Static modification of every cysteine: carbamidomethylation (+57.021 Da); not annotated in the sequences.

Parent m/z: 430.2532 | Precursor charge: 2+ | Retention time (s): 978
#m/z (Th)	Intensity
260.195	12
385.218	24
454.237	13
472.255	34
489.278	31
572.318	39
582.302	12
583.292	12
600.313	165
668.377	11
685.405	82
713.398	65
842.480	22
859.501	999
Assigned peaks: {"859.50": "p", "600.31": "b5", "685.41": "a6", "713.40": "b6", "572.32": "a5", "472.26": "b4", "385.22": "b3", "454.24": "b4-H2O", "583.29": "b5-NH3", "260.20": "y2", "582.30": "b5-H2O"}
Assignment: RVESQIK
Confidence in the match: 98%
Modifications: none
Intensity explained: 96%
Cleavages seen: 4 of 6
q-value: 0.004

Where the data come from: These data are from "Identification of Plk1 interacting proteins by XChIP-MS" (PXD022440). organism=Xenopus laevis. Experimental condition: material: chromatin immunoprecipitate from sperm nuclei replicated in egg extract; extract: formaldehyde cross-linked chromatin immunoprecipitation, in-gel tryptic digest. The peptides come from proteins digested with trypsin. Instrument: TripleTOF 4600.